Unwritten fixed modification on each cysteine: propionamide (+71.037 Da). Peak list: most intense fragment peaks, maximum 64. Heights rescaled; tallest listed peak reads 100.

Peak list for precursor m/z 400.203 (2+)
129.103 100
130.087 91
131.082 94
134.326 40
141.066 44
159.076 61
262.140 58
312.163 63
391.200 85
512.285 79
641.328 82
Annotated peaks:
129.103  y1-H2O
130.087  y1-NH3
131.082  a2
141.066  b2-H2O
159.076  b2
262.140  y2
312.163  y5-H2O(2+)
391.200  precursor-H2O(2+)
512.285  y4
641.328  y5
ID: GTEHLDK [95%]
Theoretical neutral mass: 798.3872 Da | Matched intensity: 95% | Measured neutral mass: 798.391 Da | Stretches of unproven order: G1-T2, H4-L5, D6-K7

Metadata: Organism of origin: Desulfofundulus sp. TPOSR. Conditions of this sample: strain: TPOSR (DSM 110707); genome: GCF_011393055.1; material: cells; treatment: lactate (20 mM) as electron donor; time: mid-exponential phase. Peptides were produced with trypsin as the protease. Measured on Orbitrap Exploris 480 (HCD).